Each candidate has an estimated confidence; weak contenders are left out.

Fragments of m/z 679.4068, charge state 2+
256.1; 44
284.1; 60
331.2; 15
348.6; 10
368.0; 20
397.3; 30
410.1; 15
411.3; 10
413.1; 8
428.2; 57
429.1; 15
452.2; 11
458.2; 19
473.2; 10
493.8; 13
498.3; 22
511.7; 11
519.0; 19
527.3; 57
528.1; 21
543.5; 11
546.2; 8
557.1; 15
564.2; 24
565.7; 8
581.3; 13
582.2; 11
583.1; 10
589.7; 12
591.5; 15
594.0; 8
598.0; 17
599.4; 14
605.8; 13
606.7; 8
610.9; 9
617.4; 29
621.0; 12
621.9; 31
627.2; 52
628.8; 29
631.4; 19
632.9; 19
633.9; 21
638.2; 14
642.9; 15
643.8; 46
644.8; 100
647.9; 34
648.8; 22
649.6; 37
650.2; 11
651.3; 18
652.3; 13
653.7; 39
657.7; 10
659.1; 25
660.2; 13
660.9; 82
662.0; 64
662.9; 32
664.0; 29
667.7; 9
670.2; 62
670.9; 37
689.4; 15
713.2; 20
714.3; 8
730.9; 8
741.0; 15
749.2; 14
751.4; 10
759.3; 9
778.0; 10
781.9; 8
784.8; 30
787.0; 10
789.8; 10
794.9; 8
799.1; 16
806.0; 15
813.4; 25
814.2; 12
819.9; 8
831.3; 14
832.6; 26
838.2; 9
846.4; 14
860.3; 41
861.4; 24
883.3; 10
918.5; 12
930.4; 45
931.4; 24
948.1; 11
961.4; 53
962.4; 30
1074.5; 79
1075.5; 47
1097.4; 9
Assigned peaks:
y3	331.2
y4	428.2
y5	527.3
y7	713.2
y8	860.3
y9	961.4
y10	1074.5
b2	284.1
b3	397.3
b4	498.3
b7	831.3
b8	930.4
b7-18	813.4
a2	256.1
a5	617.4
p-18^2	670.2
y4 M+1	429.1
b7-18 M+1	814.2
y8 M+1	861.4
b8 M+1	931.4
y9 M+1	962.4
y10 M+1	1075.5
Candidate: (cam)-IILTFSVVPSPK, 0.80
Precursor neutral mass: 1356.799 Da

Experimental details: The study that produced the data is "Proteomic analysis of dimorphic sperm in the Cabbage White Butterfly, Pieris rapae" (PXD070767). Species sampled: Pieris rapae rapae. Experimental condition: health: wild-caught adult male. The protease here was trypsin. Fragmentation: CID; instrument: Orbitrap Fusion Lumos. Low-resolution MS/MS; allow 0.5 m/z on fragment masses.